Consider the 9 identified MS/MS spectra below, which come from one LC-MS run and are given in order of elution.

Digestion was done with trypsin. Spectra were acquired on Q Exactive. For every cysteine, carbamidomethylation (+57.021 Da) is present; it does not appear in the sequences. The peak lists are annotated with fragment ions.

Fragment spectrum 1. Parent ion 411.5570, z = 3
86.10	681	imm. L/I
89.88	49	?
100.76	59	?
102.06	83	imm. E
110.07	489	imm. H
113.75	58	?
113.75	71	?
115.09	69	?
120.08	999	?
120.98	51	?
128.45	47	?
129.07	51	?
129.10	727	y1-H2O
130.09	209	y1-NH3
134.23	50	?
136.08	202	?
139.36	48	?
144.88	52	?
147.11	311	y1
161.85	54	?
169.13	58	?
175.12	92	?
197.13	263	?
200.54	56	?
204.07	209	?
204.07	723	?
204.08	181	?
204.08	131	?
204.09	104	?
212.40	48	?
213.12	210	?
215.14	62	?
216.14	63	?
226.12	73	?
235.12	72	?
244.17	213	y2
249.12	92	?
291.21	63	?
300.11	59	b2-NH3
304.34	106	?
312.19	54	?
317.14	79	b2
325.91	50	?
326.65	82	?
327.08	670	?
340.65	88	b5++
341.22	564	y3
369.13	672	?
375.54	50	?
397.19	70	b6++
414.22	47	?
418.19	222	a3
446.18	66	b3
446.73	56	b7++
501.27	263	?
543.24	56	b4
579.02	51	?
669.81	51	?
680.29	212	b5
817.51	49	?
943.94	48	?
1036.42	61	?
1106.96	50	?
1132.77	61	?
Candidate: CREPHLVPPK [near certain]

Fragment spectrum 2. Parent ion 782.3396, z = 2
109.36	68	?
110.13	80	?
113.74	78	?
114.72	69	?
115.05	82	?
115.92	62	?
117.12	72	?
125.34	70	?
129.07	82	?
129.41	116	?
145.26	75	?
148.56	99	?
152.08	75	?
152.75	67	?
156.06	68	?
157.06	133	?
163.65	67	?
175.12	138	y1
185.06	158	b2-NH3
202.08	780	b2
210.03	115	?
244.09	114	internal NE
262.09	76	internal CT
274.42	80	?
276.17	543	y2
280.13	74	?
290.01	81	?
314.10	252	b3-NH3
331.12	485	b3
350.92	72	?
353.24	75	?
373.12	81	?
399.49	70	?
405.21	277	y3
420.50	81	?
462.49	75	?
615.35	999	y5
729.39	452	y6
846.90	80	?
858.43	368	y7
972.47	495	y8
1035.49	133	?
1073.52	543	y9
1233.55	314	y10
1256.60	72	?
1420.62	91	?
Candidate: SNECTNENPLETR [near certain]

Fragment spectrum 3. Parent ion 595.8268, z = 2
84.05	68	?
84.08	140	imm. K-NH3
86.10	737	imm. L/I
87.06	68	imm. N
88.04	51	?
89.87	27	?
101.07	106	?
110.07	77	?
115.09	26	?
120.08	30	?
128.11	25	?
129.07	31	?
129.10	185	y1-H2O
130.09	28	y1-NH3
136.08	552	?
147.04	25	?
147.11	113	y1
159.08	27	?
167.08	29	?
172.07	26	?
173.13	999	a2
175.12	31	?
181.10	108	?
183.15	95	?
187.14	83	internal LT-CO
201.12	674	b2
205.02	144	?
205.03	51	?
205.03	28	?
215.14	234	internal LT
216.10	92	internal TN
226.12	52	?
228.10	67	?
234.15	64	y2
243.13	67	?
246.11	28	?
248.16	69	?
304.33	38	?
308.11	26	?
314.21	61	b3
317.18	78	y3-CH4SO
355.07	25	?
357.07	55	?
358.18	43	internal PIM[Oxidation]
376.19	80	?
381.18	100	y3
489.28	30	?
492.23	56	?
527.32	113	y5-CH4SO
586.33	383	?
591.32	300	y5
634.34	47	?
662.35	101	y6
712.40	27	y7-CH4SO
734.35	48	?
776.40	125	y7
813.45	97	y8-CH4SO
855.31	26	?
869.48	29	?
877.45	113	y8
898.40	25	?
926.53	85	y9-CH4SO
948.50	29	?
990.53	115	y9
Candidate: TVLTNAPIM[Oxidation]SK [near certain]

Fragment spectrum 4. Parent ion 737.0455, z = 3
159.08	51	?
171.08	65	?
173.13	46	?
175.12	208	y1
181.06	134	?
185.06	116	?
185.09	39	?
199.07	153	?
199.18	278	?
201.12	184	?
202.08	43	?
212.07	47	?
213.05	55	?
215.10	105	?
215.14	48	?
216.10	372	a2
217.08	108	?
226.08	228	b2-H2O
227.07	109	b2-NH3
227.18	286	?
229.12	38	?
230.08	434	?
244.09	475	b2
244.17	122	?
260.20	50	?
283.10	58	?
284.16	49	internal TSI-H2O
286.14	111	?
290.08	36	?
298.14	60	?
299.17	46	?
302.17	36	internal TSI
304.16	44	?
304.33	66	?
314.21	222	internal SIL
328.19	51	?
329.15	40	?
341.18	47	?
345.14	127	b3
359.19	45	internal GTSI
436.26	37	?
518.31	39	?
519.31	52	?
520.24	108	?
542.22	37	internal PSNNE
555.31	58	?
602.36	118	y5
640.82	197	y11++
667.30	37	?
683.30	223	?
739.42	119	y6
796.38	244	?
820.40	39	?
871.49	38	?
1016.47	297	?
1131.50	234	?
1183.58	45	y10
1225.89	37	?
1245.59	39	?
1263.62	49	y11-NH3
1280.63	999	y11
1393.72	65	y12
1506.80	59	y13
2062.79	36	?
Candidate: NETGTSILIPSNNEHSNILR [very likely]

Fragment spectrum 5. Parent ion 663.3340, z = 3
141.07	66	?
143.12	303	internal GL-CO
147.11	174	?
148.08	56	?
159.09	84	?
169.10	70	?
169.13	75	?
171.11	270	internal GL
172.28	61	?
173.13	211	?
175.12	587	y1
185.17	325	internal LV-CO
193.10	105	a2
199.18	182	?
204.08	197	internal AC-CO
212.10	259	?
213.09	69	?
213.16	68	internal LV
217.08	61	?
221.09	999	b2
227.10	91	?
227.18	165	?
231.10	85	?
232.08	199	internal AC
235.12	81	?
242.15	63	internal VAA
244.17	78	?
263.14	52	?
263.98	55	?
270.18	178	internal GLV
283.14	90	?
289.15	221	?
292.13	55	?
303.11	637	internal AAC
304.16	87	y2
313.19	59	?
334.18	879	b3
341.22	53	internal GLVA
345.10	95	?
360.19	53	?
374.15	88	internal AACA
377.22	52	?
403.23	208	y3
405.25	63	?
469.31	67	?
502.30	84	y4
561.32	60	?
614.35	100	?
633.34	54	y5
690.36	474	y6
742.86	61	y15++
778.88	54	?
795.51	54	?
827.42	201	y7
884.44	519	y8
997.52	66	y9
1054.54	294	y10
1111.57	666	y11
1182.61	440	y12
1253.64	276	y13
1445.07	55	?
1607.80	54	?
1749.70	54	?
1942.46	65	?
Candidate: YGLVAACAAGGLGHGMVVER [near certain]

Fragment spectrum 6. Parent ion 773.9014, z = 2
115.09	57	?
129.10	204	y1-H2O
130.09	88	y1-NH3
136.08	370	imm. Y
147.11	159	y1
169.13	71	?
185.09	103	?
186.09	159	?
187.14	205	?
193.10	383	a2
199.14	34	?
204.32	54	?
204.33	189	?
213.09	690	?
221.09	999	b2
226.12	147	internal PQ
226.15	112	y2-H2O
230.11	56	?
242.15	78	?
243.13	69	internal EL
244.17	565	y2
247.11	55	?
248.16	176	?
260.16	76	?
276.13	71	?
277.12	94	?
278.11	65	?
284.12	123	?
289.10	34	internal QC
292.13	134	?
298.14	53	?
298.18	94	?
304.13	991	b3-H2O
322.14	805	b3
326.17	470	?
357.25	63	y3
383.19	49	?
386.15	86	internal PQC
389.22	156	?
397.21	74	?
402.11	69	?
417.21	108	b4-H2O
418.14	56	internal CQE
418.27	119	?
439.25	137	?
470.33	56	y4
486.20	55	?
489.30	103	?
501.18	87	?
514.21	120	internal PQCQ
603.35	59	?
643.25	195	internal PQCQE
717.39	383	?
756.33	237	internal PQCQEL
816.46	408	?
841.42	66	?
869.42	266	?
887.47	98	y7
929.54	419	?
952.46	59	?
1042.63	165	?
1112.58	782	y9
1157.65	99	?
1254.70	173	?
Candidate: GYTIPQCQELLPK [near certain]

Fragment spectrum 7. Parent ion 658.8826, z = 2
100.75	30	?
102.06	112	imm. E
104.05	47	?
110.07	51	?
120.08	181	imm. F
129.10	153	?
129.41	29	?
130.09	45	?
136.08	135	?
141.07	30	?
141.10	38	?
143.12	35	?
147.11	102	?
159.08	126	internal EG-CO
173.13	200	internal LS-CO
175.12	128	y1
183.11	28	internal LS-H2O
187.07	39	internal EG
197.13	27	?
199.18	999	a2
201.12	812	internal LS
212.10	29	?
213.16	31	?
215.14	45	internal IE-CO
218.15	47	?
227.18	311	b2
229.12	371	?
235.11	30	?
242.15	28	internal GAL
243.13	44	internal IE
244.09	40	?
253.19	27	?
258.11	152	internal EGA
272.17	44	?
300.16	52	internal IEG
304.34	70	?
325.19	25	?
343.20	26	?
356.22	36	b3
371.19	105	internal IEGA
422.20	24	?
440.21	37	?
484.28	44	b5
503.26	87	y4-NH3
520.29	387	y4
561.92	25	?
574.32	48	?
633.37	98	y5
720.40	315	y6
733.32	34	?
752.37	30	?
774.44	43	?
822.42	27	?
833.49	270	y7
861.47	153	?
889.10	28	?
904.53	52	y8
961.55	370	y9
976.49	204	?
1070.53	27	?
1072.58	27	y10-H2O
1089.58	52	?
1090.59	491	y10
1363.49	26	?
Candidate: LIEGALSIPTFR [near certain]

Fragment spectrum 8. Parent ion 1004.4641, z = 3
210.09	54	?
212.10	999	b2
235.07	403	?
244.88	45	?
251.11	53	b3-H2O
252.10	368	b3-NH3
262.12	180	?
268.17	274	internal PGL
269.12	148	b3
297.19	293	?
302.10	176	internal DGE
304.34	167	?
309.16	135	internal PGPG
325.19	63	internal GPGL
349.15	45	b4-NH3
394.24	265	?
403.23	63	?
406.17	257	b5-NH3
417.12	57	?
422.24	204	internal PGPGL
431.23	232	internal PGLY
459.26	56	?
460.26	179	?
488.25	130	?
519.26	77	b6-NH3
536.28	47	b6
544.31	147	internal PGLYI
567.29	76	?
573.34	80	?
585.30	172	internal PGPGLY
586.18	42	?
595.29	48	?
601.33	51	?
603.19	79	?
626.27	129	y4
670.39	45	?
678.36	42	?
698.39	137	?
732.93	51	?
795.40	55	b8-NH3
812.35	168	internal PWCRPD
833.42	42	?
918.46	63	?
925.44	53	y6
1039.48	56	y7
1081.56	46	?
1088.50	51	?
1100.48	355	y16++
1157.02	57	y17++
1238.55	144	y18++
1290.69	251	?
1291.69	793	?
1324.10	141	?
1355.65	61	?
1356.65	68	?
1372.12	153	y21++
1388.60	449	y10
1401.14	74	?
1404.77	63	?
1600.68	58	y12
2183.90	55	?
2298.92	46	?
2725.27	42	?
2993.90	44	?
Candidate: NPGPGLYIPWCRPDGEYNWLQCYR [very likely]

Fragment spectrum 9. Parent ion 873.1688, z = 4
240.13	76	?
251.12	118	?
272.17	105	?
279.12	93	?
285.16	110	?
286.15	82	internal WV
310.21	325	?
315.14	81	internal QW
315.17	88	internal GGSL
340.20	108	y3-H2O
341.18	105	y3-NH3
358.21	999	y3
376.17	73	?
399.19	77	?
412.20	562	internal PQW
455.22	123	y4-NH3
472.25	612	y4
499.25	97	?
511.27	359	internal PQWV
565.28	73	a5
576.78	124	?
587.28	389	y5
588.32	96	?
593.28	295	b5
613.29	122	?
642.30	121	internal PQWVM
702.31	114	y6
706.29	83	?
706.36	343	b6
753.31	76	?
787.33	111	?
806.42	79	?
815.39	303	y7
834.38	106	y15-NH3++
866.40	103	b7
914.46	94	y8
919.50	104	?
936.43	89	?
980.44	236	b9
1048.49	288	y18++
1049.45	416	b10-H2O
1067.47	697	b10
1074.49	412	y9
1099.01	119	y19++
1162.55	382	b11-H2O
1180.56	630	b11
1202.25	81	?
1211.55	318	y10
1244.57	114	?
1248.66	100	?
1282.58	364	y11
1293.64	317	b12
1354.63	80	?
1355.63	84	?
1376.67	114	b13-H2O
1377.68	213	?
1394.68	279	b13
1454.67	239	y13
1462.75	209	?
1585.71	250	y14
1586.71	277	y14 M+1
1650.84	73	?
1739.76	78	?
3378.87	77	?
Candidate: LNNNHLCGGSLITPQWVMTAAHCVLDDNPNK [near certain]